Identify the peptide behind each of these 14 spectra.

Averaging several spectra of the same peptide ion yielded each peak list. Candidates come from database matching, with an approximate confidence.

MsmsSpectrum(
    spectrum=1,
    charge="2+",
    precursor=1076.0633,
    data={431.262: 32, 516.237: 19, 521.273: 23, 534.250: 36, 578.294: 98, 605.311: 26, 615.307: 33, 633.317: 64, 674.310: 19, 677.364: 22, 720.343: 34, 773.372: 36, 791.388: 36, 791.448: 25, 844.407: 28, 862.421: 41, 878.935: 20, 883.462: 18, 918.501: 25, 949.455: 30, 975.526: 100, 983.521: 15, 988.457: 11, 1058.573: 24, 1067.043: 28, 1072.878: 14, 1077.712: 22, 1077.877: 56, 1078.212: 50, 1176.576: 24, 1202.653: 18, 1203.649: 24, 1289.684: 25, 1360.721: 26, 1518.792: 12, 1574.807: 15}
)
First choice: GETVFVSAASGAVGQLVGQFAR
How sure: near certain
Chemical formula: C95H151N27O30
Assignments: 521.273 -> y_4, 578.294 -> y_5, 677.364 -> y_6, 918.501 -> y_8, 975.526 -> y_9, 1202.653 -> y_12, 1289.684 -> y_13, 1360.721 -> y_14, 1518.792 -> y_16, 534.250 -> b_5, 633.317 -> b_6, 720.343 -> b_7, 791.388 -> b_8, 862.421 -> b_9, 949.455 -> b_10, 1176.576 -> b_13, 516.237 -> b_5-H2O, 615.307 -> b_6-H2O, 773.372 -> b_8-H2O, 844.407 -> b_9-H2O, 988.457 -> b_11-H2O, 1067.043 -> prec-H2O^2, 1203.649 -> y_12 iso1

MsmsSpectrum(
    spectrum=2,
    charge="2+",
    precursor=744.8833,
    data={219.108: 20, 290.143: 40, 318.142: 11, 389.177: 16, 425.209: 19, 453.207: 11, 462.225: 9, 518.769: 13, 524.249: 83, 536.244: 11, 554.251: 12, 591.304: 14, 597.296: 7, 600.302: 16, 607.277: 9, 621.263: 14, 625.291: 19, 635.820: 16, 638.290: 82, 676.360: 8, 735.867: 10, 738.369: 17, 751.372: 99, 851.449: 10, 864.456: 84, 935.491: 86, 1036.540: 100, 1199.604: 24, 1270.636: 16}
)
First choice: FAAYTALLNPHDR
How sure: near certain
Chemical formula: C68H101N19O19
Assignments: 524.249 -> y_4, 638.290 -> y_5, 751.372 -> y_6, 864.456 -> y_7, 935.491 -> y_8, 1036.540 -> y_9, 518.769 -> y_9^2, 1270.636 -> y_11, 635.820 -> y_11^2, 219.108 -> b_2, 290.143 -> b_3, 453.207 -> b_4, 554.251 -> b_5, 625.291 -> b_6, 738.369 -> b_7, 851.449 -> b_8, 1199.604 -> b_11, 600.302 -> b_11^2, 621.263 -> y_5-NH3, 536.244 -> b_5-H2O, 607.277 -> b_6-H2O, 591.304 -> b_11-H2O^2, 425.209 -> a_4, 597.296 -> a_6, 735.867 -> prec-H2O^2

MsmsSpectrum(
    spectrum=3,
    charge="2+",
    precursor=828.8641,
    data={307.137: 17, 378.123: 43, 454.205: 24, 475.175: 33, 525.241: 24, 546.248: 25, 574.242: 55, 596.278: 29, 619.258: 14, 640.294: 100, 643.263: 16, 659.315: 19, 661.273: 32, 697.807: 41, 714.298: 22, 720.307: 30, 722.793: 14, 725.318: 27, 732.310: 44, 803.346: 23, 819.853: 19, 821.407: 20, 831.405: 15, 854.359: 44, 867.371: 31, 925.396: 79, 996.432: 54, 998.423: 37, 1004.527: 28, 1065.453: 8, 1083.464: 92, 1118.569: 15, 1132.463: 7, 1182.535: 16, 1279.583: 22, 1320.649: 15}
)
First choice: FDDPVSAAEEAAFC(cam)K
How sure: near certain
Chemical formula: C72H105N17O26S
Assignments: 307.137 -> y_2, 454.205 -> y_3, 525.241 -> y_4, 596.278 -> y_5, 725.318 -> y_6, 854.359 -> y_7, 925.396 -> y_8, 996.432 -> y_9, 1083.464 -> y_10, 1182.535 -> y_11, 1279.583 -> y_12, 640.294 -> y_12^2, 697.807 -> y_13^2, 378.123 -> b_3, 475.175 -> b_4, 574.242 -> b_5, 661.273 -> b_6, 732.310 -> b_7, 803.346 -> b_8, 1132.463 -> b_11, 1065.453 -> y_10-H2O, 643.263 -> b_6-H2O, 714.298 -> b_7-H2O, 546.248 -> a_5, 819.853 -> prec-H2O^2

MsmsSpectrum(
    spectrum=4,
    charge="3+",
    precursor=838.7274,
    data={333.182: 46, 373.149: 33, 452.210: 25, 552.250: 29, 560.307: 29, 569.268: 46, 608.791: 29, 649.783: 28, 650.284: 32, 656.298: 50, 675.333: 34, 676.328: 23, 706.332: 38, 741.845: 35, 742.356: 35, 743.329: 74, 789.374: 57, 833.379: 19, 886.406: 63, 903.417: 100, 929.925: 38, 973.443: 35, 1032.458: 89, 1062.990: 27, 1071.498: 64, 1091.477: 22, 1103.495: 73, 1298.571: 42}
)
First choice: GSPMPVSSPWSGGALAENNDNIASR
How sure: near certain
Chemical formula: C105H164N32O38S
Assignments: 333.182 -> y_3, 560.307 -> y_5, 675.333 -> y_6, 789.374 -> y_7, 903.417 -> y_8, 452.210 -> y_8^2, 1032.458 -> y_9, 1103.495 -> y_10, 552.250 -> y_10^2, 608.791 -> y_11^2, 886.406 -> y_17^2, 929.925 -> y_18^2, 973.443 -> y_19^2, 1071.498 -> y_21^2, 373.149 -> b_4, 569.268 -> b_6, 656.298 -> b_7, 743.329 -> b_8, 1298.571 -> b_14, 1062.990 -> y_21-NH3^2, 676.328 -> y_6 iso1

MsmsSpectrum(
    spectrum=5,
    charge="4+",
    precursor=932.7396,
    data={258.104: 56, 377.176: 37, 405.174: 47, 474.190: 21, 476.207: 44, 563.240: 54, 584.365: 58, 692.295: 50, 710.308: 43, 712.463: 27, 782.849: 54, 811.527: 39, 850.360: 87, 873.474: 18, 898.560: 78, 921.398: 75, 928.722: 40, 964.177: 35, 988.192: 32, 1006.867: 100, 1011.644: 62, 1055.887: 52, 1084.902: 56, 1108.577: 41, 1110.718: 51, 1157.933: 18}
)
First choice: GEAFASFGAC(cam)LLQTNAHVVDDSDVIVISVKPQIVK
How sure: very likely
Chemical formula: C166H267N43O52S
Assignments: 584.365 -> y_5, 712.463 -> y_6, 811.527 -> y_7, 898.560 -> y_8, 1011.644 -> y_9, 1110.718 -> y_10, 964.177 -> y_26^3, 1006.867 -> y_28^3, 1055.887 -> y_29^3, 1084.902 -> y_30^3, 1108.577 -> y_31^3, 258.104 -> b_3, 405.174 -> b_4, 476.207 -> b_5, 563.240 -> b_6, 710.308 -> b_7, 692.295 -> b_7-H2O, 377.176 -> a_4

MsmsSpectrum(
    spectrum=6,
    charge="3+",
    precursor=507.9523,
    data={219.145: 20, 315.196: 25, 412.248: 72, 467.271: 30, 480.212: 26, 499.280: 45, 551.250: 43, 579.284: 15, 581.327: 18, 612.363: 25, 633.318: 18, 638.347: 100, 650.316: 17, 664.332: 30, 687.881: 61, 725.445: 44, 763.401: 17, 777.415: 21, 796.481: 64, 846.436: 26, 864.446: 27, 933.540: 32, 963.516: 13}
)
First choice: FVNDLHALISPPAK
How sure: near certain
Chemical formula: C71H112N18O19
Assignments: 315.196 -> y_3, 412.248 -> y_4, 499.280 -> y_5, 612.363 -> y_6, 725.445 -> y_7, 796.481 -> y_8, 933.540 -> y_9, 467.271 -> y_9^2, 581.327 -> y_11^2, 638.347 -> y_12^2, 687.881 -> y_13^2, 219.145 -> a_2, 480.212 -> internal-NDLH

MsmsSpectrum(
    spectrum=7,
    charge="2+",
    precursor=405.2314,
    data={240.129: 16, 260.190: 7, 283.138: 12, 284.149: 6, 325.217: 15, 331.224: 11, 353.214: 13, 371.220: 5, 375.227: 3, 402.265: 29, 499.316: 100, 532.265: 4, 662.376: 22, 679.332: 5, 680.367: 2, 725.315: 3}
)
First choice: FYPAAIK
How sure: near certain
Chemical formula: C41H60N8O9
Assignments: 260.190 -> y_2, 331.224 -> y_3, 402.265 -> y_4, 499.316 -> y_5, 662.376 -> y_6, 283.138 -> a_2, 240.129 -> internal-PAA, 353.214 -> internal-PAAI

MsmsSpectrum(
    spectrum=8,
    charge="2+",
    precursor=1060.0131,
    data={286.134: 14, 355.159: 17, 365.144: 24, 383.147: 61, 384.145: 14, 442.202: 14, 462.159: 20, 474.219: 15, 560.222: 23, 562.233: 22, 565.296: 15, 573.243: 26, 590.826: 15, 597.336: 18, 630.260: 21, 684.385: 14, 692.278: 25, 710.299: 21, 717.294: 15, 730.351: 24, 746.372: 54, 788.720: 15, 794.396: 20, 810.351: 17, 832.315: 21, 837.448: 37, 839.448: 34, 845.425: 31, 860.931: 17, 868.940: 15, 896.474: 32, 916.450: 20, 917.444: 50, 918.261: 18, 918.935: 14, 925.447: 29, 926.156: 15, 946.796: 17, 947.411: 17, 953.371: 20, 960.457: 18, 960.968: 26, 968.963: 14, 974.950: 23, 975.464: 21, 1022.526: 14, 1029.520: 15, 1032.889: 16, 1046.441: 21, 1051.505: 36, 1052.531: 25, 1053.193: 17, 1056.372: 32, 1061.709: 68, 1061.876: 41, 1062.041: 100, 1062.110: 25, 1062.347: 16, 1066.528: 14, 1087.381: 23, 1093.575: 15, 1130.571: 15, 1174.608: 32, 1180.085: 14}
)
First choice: GIDESAGSDLTN(deam)LVHLINSY
How sure: near certain
Chemical formula: C91H143N23O35
Assignments: 383.147 -> y_3, 746.372 -> y_6, 845.425 -> y_7, 1174.608 -> y_10, 917.444 -> y_17^2, 974.950 -> y_18^2, 286.134 -> b_3, 573.243 -> b_6, 630.260 -> b_7, 717.294 -> b_8, 832.315 -> b_9, 1046.441 -> b_11, 868.940 -> b_17^2, 365.144 -> y_3-H2O, 960.457 -> b_19-H2O^2, 960.968 -> b_19-NH3^2, 1051.505 -> prec-NH3^2, 384.145 -> y_3 iso1, 975.464 -> y_18^2 iso1

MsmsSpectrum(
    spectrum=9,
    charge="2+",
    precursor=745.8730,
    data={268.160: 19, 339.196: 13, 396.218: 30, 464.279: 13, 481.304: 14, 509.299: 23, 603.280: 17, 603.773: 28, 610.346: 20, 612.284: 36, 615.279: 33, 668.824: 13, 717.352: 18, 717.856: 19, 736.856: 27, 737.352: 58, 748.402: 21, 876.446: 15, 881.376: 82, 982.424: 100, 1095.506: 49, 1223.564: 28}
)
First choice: GPIQLTHEYNYR
How sure: near certain
Chemical formula: C67H99N19O20
Assignments: 615.279 -> y_4, 881.376 -> y_6, 982.424 -> y_7, 1095.506 -> y_8, 1223.564 -> y_9, 612.284 -> y_9^2, 668.824 -> y_10^2, 717.352 -> y_11^2, 268.160 -> b_3, 396.218 -> b_4, 509.299 -> b_5, 610.346 -> b_6, 876.446 -> b_8, 603.280 -> y_9-H2O^2, 603.773 -> y_9-NH3^2, 481.304 -> a_5, 736.856 -> prec-H2O^2, 737.352 -> prec-NH3^2, 339.196 -> internal-PIQ, 717.856 -> y_11^2 iso1

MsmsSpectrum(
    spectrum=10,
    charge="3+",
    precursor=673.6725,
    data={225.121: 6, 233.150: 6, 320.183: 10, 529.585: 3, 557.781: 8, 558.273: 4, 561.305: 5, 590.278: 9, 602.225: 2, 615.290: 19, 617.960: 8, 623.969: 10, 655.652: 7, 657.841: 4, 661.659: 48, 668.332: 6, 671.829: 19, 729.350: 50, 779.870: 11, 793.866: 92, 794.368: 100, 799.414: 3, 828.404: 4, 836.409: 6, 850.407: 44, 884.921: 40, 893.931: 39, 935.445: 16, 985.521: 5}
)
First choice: GGLVHPHTSVEDLDELSTL
How sure: near certain
Chemical formula: C87H139N23O32
Assignments: 233.150 -> y_2, 320.183 -> y_3, 561.305 -> b_6, 799.414 -> b_8, 985.521 -> b_10, 557.781 -> b_11^2, 615.290 -> b_12^2, 671.829 -> b_13^2, 729.350 -> b_14^2, 793.866 -> b_15^2, 850.407 -> b_16^2, 893.931 -> b_17^2, 884.921 -> b_17-H2O^2, 935.445 -> b_18-H2O^2, 558.273 -> b_11^2 iso1, 794.368 -> b_15^2 iso1

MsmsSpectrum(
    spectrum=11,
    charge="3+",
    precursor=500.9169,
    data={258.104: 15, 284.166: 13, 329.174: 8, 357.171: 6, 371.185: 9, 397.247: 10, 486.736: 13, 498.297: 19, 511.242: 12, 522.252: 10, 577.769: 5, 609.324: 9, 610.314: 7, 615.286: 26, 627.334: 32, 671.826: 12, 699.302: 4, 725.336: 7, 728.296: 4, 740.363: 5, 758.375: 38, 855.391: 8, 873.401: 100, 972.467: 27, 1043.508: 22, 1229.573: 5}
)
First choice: GTLGEAVDMETIHK
How sure: near certain
Chemical formula: C63H105N17O23S
Assignments: 284.166 -> y_2, 397.247 -> y_3, 498.297 -> y_4, 627.334 -> y_5, 758.375 -> y_6, 873.401 -> y_7, 972.467 -> y_8, 486.736 -> y_8^2, 1043.508 -> y_9, 522.252 -> y_9^2, 1229.573 -> y_11, 615.286 -> y_11^2, 671.826 -> y_12^2, 329.174 -> b_4, 609.324 -> y_5-H2O, 740.363 -> y_6-H2O, 371.185 -> y_6-NH3^2, 855.391 -> y_7-H2O, 577.769 -> y_10-H2O^2, 511.242 -> b_6-H2O, 610.314 -> b_7-H2O, 725.336 -> b_8-H2O, 258.104 -> internal-GEA, 357.171 -> internal-GEAV

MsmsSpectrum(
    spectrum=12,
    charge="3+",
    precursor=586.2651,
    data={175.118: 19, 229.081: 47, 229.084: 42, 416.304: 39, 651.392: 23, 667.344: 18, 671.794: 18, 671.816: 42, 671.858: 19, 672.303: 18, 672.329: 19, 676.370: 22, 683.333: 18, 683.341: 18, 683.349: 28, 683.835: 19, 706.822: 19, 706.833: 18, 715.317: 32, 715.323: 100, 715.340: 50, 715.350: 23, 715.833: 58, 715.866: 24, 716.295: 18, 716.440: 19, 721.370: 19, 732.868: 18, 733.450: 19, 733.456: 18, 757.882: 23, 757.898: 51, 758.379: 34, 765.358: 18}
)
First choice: (ac)-GEVSDDNSNM(ox)SFLKR
How sure: very likely
Chemical formula: C71H113N21O29S
Assignments: 175.118 -> y_1, 416.304 -> y_3, 671.816 -> y_11^2, 715.323 -> y_12^2, 229.081 -> b_2, 683.333 -> y_12-CH4SO^2, 706.822 -> y_12-NH3^2, 672.329 -> y_11^2 iso1, 683.835 -> y_12-CH4SO^2 iso1, 715.833 -> y_12^2 iso1

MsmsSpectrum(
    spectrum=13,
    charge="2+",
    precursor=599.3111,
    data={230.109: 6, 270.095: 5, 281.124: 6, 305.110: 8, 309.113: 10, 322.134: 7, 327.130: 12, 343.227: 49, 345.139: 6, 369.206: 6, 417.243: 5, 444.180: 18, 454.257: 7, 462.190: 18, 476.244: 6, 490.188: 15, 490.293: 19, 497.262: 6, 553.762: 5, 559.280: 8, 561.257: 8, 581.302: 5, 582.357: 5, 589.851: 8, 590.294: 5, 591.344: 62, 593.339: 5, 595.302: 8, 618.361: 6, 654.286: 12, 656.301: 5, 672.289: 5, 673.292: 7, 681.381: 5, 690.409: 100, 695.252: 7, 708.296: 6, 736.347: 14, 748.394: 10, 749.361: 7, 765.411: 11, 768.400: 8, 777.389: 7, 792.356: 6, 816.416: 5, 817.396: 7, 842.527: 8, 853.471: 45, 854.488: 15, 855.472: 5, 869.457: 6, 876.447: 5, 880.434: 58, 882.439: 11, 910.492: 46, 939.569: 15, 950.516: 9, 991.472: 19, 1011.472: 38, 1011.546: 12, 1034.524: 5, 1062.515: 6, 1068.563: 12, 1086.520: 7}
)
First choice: EGTGYVTFPVK
How sure: near certain
Chemical formula: C56H84N12O17
Assignments: 343.227 -> y_3, 490.293 -> y_4, 591.344 -> y_5, 690.409 -> y_6, 853.471 -> y_7, 910.492 -> y_8, 1011.546 -> y_9, 1068.563 -> y_10, 345.139 -> b_4, 708.296 -> b_7, 497.262 -> y_9-H2O^2, 327.130 -> b_4-H2O, 490.188 -> b_5-H2O, 590.294 -> prec-H2O^2, 322.134 -> internal-TGY, 854.488 -> y_7 iso1

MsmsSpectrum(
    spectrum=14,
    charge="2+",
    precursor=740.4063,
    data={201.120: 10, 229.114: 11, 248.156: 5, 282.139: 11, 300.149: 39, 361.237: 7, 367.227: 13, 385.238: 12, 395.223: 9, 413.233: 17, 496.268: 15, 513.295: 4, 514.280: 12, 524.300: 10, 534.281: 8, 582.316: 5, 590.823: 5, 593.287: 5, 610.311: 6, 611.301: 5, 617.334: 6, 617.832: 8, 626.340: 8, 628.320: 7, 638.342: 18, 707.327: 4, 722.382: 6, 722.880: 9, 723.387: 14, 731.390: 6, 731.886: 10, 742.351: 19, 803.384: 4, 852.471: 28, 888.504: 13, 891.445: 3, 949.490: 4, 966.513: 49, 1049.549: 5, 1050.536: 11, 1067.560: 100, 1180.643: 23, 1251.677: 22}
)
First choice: EVAITNLTNYLTK
How sure: near certain
Chemical formula: C66H110N16O22
Assignments: 248.156 -> y_2, 361.237 -> y_3, 524.300 -> y_4, 638.342 -> y_5, 852.471 -> y_7, 966.513 -> y_8, 1067.560 -> y_9, 534.281 -> y_9^2, 1180.643 -> y_10, 590.823 -> y_10^2, 1251.677 -> y_11, 626.340 -> y_11^2, 229.114 -> b_2, 300.149 -> b_3, 413.233 -> b_4, 514.280 -> b_5, 628.320 -> b_6, 949.490 -> y_8-NH3, 1049.549 -> y_9-H2O, 1050.536 -> y_9-NH3, 582.316 -> y_10-NH3^2, 617.334 -> y_11-H2O^2, 617.832 -> y_11-NH3^2, 282.139 -> b_3-H2O, 395.223 -> b_4-H2O, 496.268 -> b_5-H2O, 610.311 -> b_6-H2O, 611.301 -> b_6-NH3, 723.387 -> b_7-H2O, 201.120 -> a_2, 385.238 -> a_4, 731.390 -> prec-H2O^2, 731.886 -> prec-NH3^2

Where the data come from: Derived from Zea mays. Fragmentation was carried out by CID.